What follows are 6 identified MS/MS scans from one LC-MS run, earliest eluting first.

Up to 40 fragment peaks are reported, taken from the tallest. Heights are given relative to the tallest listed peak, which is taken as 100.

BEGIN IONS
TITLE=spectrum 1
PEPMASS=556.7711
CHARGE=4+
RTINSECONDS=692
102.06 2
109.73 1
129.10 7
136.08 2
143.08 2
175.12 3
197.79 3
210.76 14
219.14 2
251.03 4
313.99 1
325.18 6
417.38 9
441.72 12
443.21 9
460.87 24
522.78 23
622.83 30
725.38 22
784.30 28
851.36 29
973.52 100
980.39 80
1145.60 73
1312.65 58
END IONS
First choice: EYREDTGEVTAPGASQTTRR
Reliability: 90%
Error: +1.7 ppm
Annotated peaks:
y1	175.12
y9	973.52
y9(3+)	325.18
y10(2+)	522.78
y11	1145.60
y12(2+)	622.83
b7	851.36
b8	980.39
a1	102.06
imm. Y	136.08

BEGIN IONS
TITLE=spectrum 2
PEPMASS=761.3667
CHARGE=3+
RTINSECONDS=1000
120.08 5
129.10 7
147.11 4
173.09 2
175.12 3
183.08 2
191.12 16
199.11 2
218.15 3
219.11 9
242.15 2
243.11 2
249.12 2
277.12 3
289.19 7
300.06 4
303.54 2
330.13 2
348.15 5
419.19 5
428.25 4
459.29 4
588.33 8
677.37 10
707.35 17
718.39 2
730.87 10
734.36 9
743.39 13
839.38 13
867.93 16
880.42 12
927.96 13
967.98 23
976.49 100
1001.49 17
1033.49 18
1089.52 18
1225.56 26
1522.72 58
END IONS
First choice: AFEAELKDM[+15.9949]EEEQKEAVAAK
Reliability: 90%
Error: -0.1 ppm
Annotated peaks:
y1	147.11
y2	218.15
y3	289.19
y5	459.29
y6	588.33
y15(2+)	867.93
y17(2+)	967.98
b2	219.11
b3	348.15
b4	419.19
y1-H2O	129.10
a2	191.12
internal AVA	242.15
internal EAE	330.13
imm. F	120.08

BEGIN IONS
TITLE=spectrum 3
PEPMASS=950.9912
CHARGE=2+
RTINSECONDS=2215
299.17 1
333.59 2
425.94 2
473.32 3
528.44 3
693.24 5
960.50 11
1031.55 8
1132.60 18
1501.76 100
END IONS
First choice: AVQTPSNATAASELQSLGR
Reliability: 90%
Error: +1.5 ppm
Annotated peaks:
y9	960.50
y10	1031.55
y11	1132.60
y15	1501.76
b3	299.17

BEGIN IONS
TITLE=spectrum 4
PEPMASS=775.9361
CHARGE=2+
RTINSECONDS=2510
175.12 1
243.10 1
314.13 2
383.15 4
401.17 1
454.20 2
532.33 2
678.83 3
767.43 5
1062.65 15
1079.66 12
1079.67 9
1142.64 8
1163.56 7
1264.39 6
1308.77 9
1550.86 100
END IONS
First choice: [+42.0106]-AEASAPPIAVSALRR
Reliability: 90%
Error: +0.0 ppm
Annotated peaks:
y1	175.12
y10	1079.67
y13	1308.77
b2	243.10
b3	314.13
b4	401.17
y10-NH3	1062.65
b4-H2O	383.15
precursor	1550.86

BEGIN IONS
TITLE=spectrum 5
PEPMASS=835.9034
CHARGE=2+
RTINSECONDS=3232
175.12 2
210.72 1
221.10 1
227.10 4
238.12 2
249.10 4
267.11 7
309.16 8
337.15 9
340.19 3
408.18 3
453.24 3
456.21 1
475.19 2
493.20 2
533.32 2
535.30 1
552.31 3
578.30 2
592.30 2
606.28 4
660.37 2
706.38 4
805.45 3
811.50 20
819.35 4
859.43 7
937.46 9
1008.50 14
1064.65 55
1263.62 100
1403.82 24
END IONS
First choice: [-17.0265]-QPGAAPSAAEYELIDR
Reliability: 90%
Error: -1.5 ppm
Annotated peaks:
y1	175.12
y7	937.46
y8	1008.50
y11	1263.62
b4	337.15
b5	408.18
a3	238.12
a4	309.16
Likely co-fragmented peptide: EHPEIPGVPNLQVIK (2+, m/z 835.47): b2 267.11, b4 493.20, b5 606.28, y7 811.50, b8 859.43, y10 1064.65, y13 1403.82

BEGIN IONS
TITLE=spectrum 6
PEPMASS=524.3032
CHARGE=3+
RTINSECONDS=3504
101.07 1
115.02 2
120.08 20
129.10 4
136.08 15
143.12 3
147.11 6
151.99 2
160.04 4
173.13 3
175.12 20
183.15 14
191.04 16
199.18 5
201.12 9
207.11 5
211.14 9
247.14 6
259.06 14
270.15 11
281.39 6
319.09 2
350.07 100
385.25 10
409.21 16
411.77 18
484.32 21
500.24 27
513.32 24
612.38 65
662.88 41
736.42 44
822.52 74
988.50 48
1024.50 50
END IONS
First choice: VFLLRDDEVPLVR
Reliability: 90%
Error: -0.1 ppm
Annotated peaks:
y1	175.12
y4	484.32
y11(2+)	662.88
y12(2+)	736.42
b2	247.14
imm. F	120.08

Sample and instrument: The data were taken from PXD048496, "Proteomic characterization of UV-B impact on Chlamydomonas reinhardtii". Derived from Chlamydomonas reinhardtii. Experimental condition: material: cells, membrane-enriched pellet; treatment: control (UV-B blocked); time: 16 h; medium: High Salt Medium. The peptides come from proteins digested with trypsin. Mass spectrometer: Q Exactive HF.